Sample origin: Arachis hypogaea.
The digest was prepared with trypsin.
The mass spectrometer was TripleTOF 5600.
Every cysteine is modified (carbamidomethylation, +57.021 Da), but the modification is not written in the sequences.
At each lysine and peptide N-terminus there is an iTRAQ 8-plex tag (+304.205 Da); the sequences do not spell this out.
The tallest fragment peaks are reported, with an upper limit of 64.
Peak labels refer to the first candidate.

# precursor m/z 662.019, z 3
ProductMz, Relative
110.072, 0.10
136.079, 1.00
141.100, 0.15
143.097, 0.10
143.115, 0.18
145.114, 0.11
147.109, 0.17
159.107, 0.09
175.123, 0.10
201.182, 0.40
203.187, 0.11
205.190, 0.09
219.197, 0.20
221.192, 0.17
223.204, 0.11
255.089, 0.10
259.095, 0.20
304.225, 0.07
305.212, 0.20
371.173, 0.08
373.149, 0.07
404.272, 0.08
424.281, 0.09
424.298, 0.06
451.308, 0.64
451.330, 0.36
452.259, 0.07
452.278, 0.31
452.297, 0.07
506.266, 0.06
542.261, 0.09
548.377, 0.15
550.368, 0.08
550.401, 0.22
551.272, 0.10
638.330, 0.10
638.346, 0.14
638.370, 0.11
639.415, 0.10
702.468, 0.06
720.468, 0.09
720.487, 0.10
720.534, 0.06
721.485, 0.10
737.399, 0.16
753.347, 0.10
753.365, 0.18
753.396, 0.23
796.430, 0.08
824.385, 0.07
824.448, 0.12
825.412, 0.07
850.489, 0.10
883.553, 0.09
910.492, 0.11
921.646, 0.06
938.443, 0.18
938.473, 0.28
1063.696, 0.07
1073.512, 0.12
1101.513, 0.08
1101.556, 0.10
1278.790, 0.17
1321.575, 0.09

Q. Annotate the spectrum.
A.
136.079 → immonium Y
305.212 → whole tag
373.149 → WDA internal
424.281 → a1+
452.278 → b1+
638.370 → b2+
720.487 → y4+
753.396 → b3+
883.553 → y5+
938.473 → b5+
1101.513 → b6+

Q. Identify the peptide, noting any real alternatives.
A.
- FWDANYYGLVK: 0.99

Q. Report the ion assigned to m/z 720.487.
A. For m/z 720.487, the assignment is y4+: the last 4 residues (GLVK), charge 1+.

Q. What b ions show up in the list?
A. b1, b2, b3, b5 and b6.

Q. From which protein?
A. Serine-threonine kinase receptor-associated protein (Ahy_A01g000403, A0A444WXJ6), residues 212 to 222.

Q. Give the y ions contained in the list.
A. y4 and y5.